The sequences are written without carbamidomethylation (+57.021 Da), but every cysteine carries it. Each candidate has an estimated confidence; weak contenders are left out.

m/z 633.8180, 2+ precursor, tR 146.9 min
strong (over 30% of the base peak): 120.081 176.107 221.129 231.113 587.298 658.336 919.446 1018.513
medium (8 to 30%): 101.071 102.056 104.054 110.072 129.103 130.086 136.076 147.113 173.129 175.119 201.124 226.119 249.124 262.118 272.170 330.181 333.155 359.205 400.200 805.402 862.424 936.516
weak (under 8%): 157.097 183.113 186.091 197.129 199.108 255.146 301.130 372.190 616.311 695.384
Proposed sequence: FTVGGFAPMSPR
Certainty: confident
Modifications: none
Theoretical neutral mass: 1265.6227 Da
Precursor mass error: -1.0 ppm
Share of listed intensity explained: 77%
Bonds covered: 9 of 11
Source protein: Transcription elongation factor SPT5 (SUPT5H, O00267)
Order not fixed by the main ion series: F1-T2, P8-M9
Ion assignments: 104.05 Imm-M; 120.08 Imm-F; 129.10 internal-VG-CO; 157.10 internal-VG; 173.13 internal-TV-CO; 175.12 y_1; 183.11 internal-TV-H2O; 201.12 internal-TV; 221.13 a_2; 231.11 b_2-H2O; 249.12 b_2; 255.15 y_2-NH3; 262.12 internal-GGF; 272.17 y_2; 330.18 b_3-H2O; 333.16 internal-GGFA; 359.21 y_3; 587.30 y_5; 658.34 y_6; 805.40 y_7; 862.42 y_8; 919.45 y_9; 1018.51 y_10

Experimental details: The biological source of the sample is Homo sapiens. The sample: material: cell line; strain: OVCAR3. Fragmentation mode: HCD.